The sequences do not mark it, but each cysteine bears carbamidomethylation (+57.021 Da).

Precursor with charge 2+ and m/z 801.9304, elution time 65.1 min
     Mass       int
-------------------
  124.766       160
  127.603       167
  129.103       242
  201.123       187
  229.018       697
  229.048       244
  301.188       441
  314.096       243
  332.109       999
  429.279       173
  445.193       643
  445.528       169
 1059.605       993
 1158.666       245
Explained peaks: {"y3 +PGK": 301.19, "y4 +K": 429.28, "y10": 1059.61, "y11 +V": 1158.67, "b3 +DTD": 332.11, "b4 +L": 445.19, "y1-H2O": 129.10, "b3-H2O": 314.10, "VT internal": 201.12}
Proposed sequence: DTDLVTSSELLKPGK (highly likely, 90%)
Modifications: none; Elemental formula: C69H119N17O26; Error: -3.1 ppm; Bonds covered: 5 of 14; Precursor neutral mass: 1601.846 Da

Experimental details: Sample source (organism): Homo sapiens. The sample: material: frontal cortex; clinical group: Alzheimer's disease. The digest was prepared with trypsin. The fragmentation method was HCD, and the measurements were made on Orbitrap Eclipse.